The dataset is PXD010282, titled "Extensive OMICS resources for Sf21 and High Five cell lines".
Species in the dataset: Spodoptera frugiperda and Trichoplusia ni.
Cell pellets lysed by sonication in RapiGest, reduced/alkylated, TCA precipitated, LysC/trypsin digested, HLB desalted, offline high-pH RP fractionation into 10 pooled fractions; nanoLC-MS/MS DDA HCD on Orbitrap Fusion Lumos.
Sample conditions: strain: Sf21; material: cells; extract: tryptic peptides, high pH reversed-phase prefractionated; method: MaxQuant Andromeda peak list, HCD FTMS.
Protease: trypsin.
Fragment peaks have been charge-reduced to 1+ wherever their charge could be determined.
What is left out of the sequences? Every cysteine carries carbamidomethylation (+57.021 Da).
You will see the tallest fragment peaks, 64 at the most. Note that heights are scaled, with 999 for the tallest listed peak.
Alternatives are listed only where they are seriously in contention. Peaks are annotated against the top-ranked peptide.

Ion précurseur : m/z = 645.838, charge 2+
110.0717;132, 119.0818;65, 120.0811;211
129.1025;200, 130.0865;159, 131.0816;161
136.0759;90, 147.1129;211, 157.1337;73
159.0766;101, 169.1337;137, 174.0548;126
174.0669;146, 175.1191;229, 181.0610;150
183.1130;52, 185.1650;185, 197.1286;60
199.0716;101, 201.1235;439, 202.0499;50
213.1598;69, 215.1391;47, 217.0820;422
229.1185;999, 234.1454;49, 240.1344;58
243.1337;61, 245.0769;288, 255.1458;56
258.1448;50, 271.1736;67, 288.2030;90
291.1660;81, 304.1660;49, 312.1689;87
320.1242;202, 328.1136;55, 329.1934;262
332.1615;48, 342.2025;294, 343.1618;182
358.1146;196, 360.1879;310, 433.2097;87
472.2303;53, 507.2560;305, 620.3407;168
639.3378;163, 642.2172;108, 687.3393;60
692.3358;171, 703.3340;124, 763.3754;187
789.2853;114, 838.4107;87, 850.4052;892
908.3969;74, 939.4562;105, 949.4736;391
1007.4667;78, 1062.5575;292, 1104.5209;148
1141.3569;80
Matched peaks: 120.0811 = imm F, 131.0816 = internal SA-CO, 159.0766 = internal SA, 175.1191 = y(1), 185.1650 = internal LV-CO, 201.1235 = a(2), 213.1598 = internal LV, 215.1391 = internal EL-CO, 229.1185 = b(2), 240.1344 = internal VSA-H2O, 243.1337 = internal EL, 255.1458 = y(2)-NH3, 258.1448 = internal VSA, 312.1689 = y(3)-NH3, 329.1934 = y(3), 342.2025 = b(3), 692.3358 = y(6), 763.3754 = y(7), 850.4052 = y(8), 949.4736 = y(9), 1062.5575 = y(10)
Shortlist: {"VELVSASFEGPR": "high, 99%"}
Elemental formula: C57H91N15O19
Calculated mass: 1289.6616 Da
Cleavages seen: 7 of 11
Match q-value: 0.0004
Protein match: SFRICE_013279 (SFRICE_013279, A0A2H1WE82)
Taxon: Spodoptera frugiperda
Neutral mass: 1289.661 Da
Order not fixed by the main ion series: V1-E2, S7-E9, G10-P11